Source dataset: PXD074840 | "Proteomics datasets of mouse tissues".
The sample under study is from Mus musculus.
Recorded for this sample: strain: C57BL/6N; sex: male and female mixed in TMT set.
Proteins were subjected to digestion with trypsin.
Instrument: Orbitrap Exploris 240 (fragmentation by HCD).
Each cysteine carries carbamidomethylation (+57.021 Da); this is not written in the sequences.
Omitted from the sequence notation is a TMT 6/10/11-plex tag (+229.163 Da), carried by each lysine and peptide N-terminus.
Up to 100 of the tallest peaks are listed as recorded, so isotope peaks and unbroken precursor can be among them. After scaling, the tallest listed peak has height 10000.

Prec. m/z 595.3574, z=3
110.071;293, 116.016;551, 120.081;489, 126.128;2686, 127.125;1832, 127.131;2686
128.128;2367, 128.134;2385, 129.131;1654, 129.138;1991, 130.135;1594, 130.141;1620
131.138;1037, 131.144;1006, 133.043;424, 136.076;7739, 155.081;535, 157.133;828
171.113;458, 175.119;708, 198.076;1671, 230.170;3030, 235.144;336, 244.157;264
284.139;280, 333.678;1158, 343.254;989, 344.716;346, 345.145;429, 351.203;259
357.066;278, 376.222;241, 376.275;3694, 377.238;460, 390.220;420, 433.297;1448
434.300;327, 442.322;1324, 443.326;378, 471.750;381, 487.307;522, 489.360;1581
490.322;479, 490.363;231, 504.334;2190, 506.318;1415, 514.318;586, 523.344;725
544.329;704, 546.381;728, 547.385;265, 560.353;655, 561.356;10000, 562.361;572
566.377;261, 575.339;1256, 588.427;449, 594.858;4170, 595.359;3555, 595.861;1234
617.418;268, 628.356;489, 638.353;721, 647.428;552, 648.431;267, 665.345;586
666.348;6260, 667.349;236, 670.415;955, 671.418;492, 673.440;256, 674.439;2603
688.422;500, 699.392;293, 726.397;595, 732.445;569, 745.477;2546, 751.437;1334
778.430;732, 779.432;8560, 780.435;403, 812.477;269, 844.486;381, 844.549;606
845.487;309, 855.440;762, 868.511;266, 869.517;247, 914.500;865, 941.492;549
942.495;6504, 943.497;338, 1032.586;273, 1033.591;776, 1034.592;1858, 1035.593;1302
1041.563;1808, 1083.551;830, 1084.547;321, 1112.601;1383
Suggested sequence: NLGPDELDLVLK
Match confidence: 90%
Also possible: n/a
Modifications: only the fixed ones
Formula: C75[13C]8H140N16[15N]2O24
Calculated monoisotopic mass: 1783.0497 Da
Mass error: +0.4 ppm
Intensity explained: 28%
Cleavages seen: 7 of 11
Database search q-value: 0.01
Assignments: {"376.275": "y(1)", "489.360": "y(2)", "588.427": "y(3)", "514.318": "b(3)", "726.397": "b(5)", "855.440": "b(6)", "1083.551": "b(8)", "595.359": "precursor(3+)", "230.170": "whole tag", "126.128": "reporter", "127.125": "reporter", "127.131": "reporter", "128.128": "reporter", "128.134": "reporter", "129.131": "reporter", "129.138": "reporter", "130.135": "reporter", "130.141": "reporter", "131.138": "reporter", "131.144": "reporter", "490.363": "y(2) isotope", "1084.547": "b(8) isotope"}